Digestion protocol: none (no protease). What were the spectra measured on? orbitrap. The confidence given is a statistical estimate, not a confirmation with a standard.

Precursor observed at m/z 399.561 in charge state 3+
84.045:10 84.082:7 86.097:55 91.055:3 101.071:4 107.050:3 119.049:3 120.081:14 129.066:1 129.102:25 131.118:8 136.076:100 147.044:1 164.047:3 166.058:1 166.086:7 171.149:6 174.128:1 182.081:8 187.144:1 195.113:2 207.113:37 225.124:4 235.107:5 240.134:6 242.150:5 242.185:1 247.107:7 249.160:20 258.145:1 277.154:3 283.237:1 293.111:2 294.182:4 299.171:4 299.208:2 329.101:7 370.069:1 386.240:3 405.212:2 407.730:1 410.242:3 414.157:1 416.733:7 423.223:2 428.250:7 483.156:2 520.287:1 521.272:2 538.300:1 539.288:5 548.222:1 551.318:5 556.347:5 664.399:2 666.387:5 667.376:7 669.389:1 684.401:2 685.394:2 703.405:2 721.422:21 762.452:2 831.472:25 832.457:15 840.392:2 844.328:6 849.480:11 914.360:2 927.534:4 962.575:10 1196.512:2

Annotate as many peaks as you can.
immonium Y = 136.08; immonium L/I = 86.10; a2 = 207.11; y7-H2O = 831.47; y6 = 721.42; y7-NH3 = 832.46; immonium F = 120.08; y7 = 849.48; immonium E-H2O = 84.05; y1 = 166.09; GLKE internal = 428.25; y7-NH3^2 = 416.73; immonium K-NH3 = 84.08; KE-H2O internal = 240.13; IQ internal = 242.15; y4 = 551.32; b2 = 235.11; immonium Q = 101.07; y2 = 294.18; IQG internal = 299.17; KEK internal = 386.24; y2-NH3 = 277.15; y3 = 423.22; GLK internal = 299.21; y3-H2O = 405.21; y5 = 664.40; KE internal = 258.15; LK internal = 242.19

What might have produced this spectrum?
AYIQGLKEKF, 99%

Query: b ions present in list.
b2.

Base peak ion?
Assignment for m/z 136.076: immonium Y, i.e. the immonium ion of tyrosine.

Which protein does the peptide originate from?
All-trans-retinol 13,14-reductase (RETSAT, Q6NUM9), residues 175 to 184.

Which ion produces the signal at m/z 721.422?
Ion y6 is the peak at m/z 721.422: the last 6 residues (GLKEKF), charge 1+.